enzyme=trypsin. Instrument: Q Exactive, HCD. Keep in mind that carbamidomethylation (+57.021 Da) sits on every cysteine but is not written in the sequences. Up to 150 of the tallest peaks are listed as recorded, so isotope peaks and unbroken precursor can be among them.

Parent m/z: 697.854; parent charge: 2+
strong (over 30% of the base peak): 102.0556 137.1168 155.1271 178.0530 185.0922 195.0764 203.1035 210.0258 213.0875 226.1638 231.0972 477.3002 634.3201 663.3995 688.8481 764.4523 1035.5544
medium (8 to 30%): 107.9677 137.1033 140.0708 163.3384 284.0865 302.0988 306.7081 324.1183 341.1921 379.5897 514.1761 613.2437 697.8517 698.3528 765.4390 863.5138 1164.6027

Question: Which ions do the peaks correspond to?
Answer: 102.0556 a1, 137.1168 y1-H2O, 155.1271 y1, 203.1035 a2, 213.0875 b2-H2O, 226.1638 y2, 231.0972 b2, 284.0865 internal EGD-H2O, 302.0988 internal EGD, 341.1921 y3, 477.3002 y4, 514.1761 b5-H2O, 613.2437 b6-H2O, 663.3995 y6, 688.8481 prec-H2O²⁺, 697.8517 prec²⁺, 698.3528 prec²⁺+i, 764.4523 y7, 863.5138 y8, 1035.5544 y10, 1164.6027 y11

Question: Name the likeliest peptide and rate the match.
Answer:
* ETEGDVTSVK(+8)DAK(+8) - almost certain

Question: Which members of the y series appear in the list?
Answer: y1, y2, y3, y4, y6, y7, y8, y10 and y11.

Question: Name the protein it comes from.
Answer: T-complex protein 1 subunit theta (CCT8, P50990, Homo sapiens), residues 226 to 238.